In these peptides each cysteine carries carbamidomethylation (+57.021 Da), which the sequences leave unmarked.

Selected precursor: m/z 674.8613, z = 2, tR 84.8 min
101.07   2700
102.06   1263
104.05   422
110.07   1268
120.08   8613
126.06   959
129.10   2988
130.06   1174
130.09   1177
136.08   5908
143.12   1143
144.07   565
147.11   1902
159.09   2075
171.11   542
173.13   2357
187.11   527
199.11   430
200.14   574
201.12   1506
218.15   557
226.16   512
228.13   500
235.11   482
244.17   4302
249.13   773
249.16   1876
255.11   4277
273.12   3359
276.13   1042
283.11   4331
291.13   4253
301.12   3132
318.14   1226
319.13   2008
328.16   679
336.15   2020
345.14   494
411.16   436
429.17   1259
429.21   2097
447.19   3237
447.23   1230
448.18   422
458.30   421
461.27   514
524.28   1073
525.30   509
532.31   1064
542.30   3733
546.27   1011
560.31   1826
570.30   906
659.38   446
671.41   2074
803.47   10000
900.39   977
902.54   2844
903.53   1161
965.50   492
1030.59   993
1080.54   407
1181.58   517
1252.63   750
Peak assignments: 101.07 = immonium Q | 102.06 = immonium E | 120.08 = immonium F | 129.10 = y1-H2O | 130.09 = y1-NH3 | 144.07 = a1 | 147.11 = y1 | 226.16 = y2-H2O | 244.17 = y2 | 291.13 = a2 | 301.12 = b2-H2O | 319.13 = b2 | 447.19 = b3 | 458.30 = y4 | 560.31 = int. PTFTI | 803.47 = y7 | 902.54 = y8 | 1030.59 = y9
Leading candidate: (+42.01)-EFQVPTFTIPK - tentative, 60%; other - tentative, 40%
Observed mass: 1347.708 Da

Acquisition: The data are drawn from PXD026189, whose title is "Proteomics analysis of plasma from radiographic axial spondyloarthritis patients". The specimen is from Homo sapiens. Recorded for this sample: material: depleted plasma; treatment: adalimumab; clinical group: axial spondyloarthritis, non-responder. Enzyme: trypsin. Spectra were acquired on Q Exactive HF.